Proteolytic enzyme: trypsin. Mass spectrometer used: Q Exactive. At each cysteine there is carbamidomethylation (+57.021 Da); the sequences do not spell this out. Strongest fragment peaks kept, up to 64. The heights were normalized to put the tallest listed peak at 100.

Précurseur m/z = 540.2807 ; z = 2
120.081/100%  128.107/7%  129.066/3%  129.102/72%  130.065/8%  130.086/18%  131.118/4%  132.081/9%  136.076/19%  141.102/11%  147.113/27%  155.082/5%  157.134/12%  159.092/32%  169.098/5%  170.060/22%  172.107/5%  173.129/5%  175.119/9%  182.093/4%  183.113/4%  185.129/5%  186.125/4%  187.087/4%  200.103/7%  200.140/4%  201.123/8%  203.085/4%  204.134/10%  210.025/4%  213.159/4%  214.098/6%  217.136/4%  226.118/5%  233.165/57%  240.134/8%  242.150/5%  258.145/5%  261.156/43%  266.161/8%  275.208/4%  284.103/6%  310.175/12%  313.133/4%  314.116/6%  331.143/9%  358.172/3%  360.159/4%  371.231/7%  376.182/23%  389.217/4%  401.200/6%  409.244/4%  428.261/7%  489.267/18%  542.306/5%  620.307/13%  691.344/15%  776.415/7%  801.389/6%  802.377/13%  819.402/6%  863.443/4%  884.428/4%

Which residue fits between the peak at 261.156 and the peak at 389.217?
The observed gap, 128.061, agrees with the residue mass of glutamine (Q), 128.059.

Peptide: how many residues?
A total of 10 residues.

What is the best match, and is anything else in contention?
FIQAMLDGGK
Confidence: 0.99

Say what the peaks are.
  120.081 imm. F
  129.102 y1-H2O+
  130.086 y1-NH3+
  147.113 y1+
  172.107 QA-CO internal
  186.125 y2-H2O+
  200.103 QA internal
  203.085 AM internal
  204.134 y2+
  233.165 a2+
  242.150 IQ internal
  261.156 b2+
  331.143 QAM internal
  358.172 y4-H2O+
  360.159 MLD internal
  376.182 y4+
  389.217 b3+
  401.200 y8-H2O++
  489.267 y5+
  620.307 y6+
  691.344 y7+
  801.389 b7-H2O+
  802.377 b7-NH3+
  819.402 b7+

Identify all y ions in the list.
y1, y2, y4, y5, y6 and y7.

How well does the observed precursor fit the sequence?
The calculated m/z equals 540.2813; accordingly, the error equals -1.2 ppm.